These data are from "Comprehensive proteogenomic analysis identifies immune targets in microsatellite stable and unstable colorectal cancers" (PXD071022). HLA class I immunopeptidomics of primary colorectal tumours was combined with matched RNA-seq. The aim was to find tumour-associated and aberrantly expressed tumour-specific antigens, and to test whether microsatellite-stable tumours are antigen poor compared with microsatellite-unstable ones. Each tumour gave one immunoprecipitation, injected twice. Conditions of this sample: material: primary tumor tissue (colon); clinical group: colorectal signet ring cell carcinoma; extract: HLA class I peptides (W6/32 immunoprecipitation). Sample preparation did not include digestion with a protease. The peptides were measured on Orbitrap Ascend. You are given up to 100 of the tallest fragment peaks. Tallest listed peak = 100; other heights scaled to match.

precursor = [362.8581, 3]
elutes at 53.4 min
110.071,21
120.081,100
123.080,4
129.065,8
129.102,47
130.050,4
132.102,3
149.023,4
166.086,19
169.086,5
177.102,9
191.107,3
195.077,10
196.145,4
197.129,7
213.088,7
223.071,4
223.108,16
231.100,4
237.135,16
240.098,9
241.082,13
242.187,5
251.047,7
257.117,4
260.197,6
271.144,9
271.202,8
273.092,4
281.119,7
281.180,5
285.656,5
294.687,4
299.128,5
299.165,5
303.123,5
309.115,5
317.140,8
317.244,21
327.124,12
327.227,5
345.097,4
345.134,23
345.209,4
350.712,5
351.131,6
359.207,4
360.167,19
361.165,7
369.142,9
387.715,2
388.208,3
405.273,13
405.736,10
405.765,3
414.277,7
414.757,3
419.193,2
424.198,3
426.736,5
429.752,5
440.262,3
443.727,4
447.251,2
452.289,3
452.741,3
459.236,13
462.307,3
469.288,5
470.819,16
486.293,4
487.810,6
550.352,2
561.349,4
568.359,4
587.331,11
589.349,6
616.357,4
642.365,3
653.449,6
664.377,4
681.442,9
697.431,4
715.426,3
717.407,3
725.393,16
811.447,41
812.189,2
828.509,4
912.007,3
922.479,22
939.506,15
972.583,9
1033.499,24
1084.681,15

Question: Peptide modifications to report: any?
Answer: No reportable modification.

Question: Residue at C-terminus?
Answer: Phenylalanine, i.e. F.

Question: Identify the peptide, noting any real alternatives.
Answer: EEQLKVHGF
Probability correct: 99%

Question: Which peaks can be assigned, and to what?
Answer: 120.08: imm F | 811.45: y7-NH3 | 110.07: imm H | 360.17: y3 | 166.09: y1 | 223.11: y2 | 939.51: y8-H2O | 459.24: y4 | 241.08: b2-H2O | 587.33: y5 | 369.14: b3-H2O | 285.66: y5-NH3++ | 350.71: y6++ | 231.10: a2

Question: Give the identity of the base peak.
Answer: The peak at m/z 120.081 comes from imm F, that is, the immonium ion of phenylalanine.

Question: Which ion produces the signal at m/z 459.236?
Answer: The ion at m/z 459.236 is y4, corresponding to the last 4 residues (VHGF), charge 1+.

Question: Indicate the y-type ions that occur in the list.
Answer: y1, y2, y3, y4, y5 and y6.